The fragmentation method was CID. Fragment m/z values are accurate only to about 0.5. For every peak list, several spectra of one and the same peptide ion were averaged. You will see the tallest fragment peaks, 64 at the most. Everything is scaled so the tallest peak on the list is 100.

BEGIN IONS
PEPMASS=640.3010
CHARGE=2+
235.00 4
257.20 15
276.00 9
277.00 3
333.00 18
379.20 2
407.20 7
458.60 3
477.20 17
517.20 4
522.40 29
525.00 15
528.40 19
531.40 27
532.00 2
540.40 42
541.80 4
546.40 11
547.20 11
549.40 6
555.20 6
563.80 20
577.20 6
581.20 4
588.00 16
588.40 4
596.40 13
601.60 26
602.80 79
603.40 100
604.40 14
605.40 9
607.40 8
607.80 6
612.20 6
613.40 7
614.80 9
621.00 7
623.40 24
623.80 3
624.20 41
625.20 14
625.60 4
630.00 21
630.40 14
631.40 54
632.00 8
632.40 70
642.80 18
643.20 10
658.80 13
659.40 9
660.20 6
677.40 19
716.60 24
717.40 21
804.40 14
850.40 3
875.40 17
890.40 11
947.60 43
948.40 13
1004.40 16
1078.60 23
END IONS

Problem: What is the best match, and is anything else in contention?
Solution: NSMGSSLPTETR (prob. 99%)

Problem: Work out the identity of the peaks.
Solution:
- 603.40: y5+
- 631.40: precursor-H2O++
- 947.60: y9+
- 716.60: y6+
- 1078.60: y10+
- 677.40: b7+
- 333.00: b3+
- 477.20: b5+
- 875.40: b9+
- 1004.40: b10+
- 604.40: y5+ iso1
- 948.40: y9+ iso1
- 890.40: y8+
- 547.20: b6-NH3+
- 276.00: y2+
- 659.40: b7-H2O+

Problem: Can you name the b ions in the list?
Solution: b3, b5, b7, b9 and b10.